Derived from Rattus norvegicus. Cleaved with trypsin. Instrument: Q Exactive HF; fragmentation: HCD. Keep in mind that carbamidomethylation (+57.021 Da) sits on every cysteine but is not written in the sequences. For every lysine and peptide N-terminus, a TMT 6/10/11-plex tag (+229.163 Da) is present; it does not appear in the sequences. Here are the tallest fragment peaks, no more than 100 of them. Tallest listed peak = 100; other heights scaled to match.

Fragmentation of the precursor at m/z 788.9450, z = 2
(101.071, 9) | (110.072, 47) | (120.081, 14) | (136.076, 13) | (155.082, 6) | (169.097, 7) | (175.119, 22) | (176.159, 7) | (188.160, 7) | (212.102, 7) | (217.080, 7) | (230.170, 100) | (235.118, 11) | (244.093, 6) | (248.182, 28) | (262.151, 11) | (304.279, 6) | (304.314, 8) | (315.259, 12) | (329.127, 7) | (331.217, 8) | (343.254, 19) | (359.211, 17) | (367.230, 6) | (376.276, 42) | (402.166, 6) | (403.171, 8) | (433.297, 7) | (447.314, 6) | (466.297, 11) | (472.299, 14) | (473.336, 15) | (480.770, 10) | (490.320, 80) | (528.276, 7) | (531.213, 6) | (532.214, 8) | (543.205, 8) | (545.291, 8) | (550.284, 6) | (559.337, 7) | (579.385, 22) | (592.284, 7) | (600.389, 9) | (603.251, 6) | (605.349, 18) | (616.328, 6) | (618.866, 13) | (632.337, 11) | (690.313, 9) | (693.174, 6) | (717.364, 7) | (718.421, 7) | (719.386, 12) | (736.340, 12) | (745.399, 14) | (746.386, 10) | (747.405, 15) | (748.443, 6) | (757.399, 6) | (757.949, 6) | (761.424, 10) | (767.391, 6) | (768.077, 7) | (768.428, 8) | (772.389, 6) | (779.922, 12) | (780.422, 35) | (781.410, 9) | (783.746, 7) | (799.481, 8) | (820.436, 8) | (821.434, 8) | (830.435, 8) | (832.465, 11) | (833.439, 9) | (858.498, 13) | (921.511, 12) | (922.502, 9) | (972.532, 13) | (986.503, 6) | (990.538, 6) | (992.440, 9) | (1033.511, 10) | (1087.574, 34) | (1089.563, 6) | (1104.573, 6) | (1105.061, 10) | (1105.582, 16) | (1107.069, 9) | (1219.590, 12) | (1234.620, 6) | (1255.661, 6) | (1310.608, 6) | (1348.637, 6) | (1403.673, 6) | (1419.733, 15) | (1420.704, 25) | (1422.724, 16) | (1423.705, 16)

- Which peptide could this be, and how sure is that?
  LECLLNN(deam)NK
Posterior probability: 0.99
Other contenders: none found

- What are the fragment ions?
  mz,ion
376.276,y1
490.320,y2
605.349,y3
719.386,y4
832.465,y5
1105.582,y7
1234.620,y8
343.254,b1
472.299,b2
632.337,b3
745.399,b4
858.498,b5
972.532,b6
1087.574,b7
315.259,a1
779.922,precursor-H2O++
780.422,precursor-NH3++
230.170,tag ion

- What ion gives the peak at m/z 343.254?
  m/z 343.254 is due to b1, that is, the first residue (L), charge 1+.

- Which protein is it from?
  DDB1- and CUL4-associated factor 7 (Dcaf7, A6HJZ8), residues 107 to 115.